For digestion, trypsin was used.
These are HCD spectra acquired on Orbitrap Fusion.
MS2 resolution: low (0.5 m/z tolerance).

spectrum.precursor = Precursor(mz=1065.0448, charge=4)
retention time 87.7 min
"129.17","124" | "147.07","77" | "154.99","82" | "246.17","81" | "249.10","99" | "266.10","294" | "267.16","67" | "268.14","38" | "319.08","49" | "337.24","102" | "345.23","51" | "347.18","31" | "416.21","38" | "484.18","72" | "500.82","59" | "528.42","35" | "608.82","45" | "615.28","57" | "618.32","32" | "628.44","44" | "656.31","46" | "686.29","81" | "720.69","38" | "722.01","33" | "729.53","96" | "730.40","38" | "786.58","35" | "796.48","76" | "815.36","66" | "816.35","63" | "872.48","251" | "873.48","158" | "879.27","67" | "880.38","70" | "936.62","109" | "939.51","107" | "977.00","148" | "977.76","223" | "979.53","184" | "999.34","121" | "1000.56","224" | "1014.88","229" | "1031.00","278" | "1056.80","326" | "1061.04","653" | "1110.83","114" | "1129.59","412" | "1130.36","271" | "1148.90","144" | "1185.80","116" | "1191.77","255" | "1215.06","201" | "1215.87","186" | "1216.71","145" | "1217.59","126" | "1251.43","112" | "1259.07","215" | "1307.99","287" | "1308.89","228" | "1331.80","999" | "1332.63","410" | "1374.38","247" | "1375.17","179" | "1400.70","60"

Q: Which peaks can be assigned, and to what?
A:
- 129.17: y1-H2O+
- 147.07: y1+
- 246.17: y2+
- 249.10: b2-NH3+
- 266.10: b2+
- 319.08: b3-H2O+
- 337.24: b3+
- 345.23: y3+
- 416.21: y4+
- 484.18: b4+
- 608.82: y11++
- 615.28: b5+
- 628.44: y6-H2O+
- 686.29: b6+
- 722.01: y13++
- 729.53: b13++
- 815.36: b7+
- 872.48: y8+
- 873.48: y8+ isotope
- 936.62: b16++
- 939.51: b24+++
- 977.00: b25+++
- 1000.56: y9+
- 1056.80: b18++
- 1110.83: y29+++
- 1129.59: y10+
- 1185.80: b20++
- 1215.06: y32+++
- 1251.43: y22++
- 1307.99: y23++ or y34+++
- 1331.80: y35+++
- 1374.38: y36+++
- 1400.70: y24++

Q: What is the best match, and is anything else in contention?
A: HQAFMAELASNKEWLDKIEKEGMQLISEKPETEAVVK (99%)

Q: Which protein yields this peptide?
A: Spectrin beta chain, non-erythrocytic 1 (Sptbn1, Q62261), residues 1316 to 1352.

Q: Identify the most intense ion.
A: That peak, m/z 1331.80, is y35+++: the last 35 residues (AFMAELASNKEWLDKIEKEGMQLISEKPETEAVVK), charge 3+.

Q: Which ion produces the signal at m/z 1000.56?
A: Identity of m/z 1000.56: y9+ - the last 9 residues (KPETEAVVK), charge 1+.